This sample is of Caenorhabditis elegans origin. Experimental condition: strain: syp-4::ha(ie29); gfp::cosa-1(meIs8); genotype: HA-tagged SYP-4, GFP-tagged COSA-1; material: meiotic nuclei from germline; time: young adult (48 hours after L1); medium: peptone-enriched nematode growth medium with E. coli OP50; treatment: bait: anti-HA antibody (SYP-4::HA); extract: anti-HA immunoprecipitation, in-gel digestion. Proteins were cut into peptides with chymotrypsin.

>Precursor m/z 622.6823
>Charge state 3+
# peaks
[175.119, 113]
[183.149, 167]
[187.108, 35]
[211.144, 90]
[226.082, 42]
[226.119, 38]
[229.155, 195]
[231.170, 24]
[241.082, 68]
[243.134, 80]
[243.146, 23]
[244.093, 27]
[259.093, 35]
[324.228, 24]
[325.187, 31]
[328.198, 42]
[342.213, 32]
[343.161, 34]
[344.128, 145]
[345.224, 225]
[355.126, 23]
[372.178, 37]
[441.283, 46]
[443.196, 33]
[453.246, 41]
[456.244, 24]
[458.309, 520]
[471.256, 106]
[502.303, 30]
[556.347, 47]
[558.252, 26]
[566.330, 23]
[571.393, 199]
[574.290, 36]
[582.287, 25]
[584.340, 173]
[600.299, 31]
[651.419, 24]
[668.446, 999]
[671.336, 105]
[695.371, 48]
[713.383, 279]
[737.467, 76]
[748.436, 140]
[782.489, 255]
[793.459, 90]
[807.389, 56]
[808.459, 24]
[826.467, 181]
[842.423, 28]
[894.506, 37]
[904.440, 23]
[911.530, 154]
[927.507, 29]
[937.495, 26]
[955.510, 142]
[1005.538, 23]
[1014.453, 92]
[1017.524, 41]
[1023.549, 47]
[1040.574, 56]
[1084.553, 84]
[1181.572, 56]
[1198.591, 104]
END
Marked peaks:
175.119 y1
345.224 y3
458.309 y4
571.393 y5
668.446 y6
782.489 y7
911.530 y8
1040.574 y9
243.146 b2
342.213 b3
471.256 b4
584.340 b5
713.383 b6
826.467 b7
955.510 b8
1084.553 b9
1198.591 b10
328.198 y3-NH3
441.283 y4-NH3
651.419 y6-NH3
894.506 y8-NH3
1023.549 y9-NH3
226.119 b2-NH3
325.187 b3-NH3
453.246 b4-H2O
566.330 b5-H2O
695.371 b6-H2O
808.459 b7-H2O
937.495 b8-H2O
1181.572 b10-NH3
556.347 a5
183.149 int(PI-CO)
211.144 int(PI)
226.082 int(EN-H2O)
241.082 int(EE-H2O)
243.134 int(EI)
244.093 int(EN)
259.093 int(EE)
324.228 int(PII)
343.161 int(NVE)
372.178 int(EIE)
456.244 int(NVEI)
Sequences that fit: {"KNVEIELEENPIIGIR": "99%"}
Mods: none
Chemical formula: C82H140N22O27
Precursor error: -0.4 ppm
Share of listed intensity explained: 79%
Bond coverage: 13 of 15
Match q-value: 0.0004
Protein's organism: Caenorhabditis elegans
Specificity: one end was not made by the enzyme